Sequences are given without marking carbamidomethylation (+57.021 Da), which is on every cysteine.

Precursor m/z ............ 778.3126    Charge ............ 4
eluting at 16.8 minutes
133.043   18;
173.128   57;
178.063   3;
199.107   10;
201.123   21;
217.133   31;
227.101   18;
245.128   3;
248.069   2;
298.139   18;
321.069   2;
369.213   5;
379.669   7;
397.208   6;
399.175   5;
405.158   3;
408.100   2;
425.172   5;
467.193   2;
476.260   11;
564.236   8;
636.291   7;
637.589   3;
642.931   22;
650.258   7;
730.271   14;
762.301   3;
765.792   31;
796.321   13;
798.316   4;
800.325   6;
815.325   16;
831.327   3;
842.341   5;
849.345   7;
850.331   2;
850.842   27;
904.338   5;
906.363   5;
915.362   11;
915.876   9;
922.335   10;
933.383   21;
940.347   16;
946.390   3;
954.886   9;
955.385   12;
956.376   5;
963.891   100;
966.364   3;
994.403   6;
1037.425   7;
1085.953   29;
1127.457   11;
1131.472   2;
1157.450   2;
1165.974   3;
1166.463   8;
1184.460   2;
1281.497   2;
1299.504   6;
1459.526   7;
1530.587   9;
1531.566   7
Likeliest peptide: TVSGTSSCCPFPEAVACGDGHHCCPRGF, 0.99
Elemental formula: C126H188N40O43S5 | Error: -4.6 ppm | Cleavages seen: 16 of 27 | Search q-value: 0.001 | Order taken from the database: T1-V2, S3-C8, G18-D19, G20-H21, P25-F28
Ions assigned: y4 (476.260), y5 (636.291), y6 (796.321), y7 (933.383), y7++ (467.193), y9 (1127.457), y9++ (564.236), y11 (1299.504), y11++ (650.258), y12 (1459.526), y12++ (730.271), y13 (1530.587), y13++ (765.792), y14++ (815.325), y15++ (850.842), y16++ (915.362), y17++ (963.891), y17+++ (642.931), y18++ (1037.425), y19++ (1085.953), y20++ (1165.974), b2 (201.123), b9 (940.347), b11 (1184.460), y11-H2O (1281.497), y16-H2O++ (906.363), y17-H2O++ (954.886), y17-NH3++ (955.385), y20-NH3++ (1157.450), b8-H2O (762.301), b9-H2O (922.335), b11-H2O (1166.463), a2 (173.128), PE-CO internal (199.107), PF-CO internal (217.133), PE internal (227.101), PF internal (245.128), SC internal (248.069), PEA internal (298.139), CC internal (321.069), PEAV internal (397.208), CPF internal (405.158), SCC internal (408.100), imm. C(cam) (133.043)

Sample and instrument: Digestion: chymotrypsin. Run on Q Exactive, fragmented with HCD.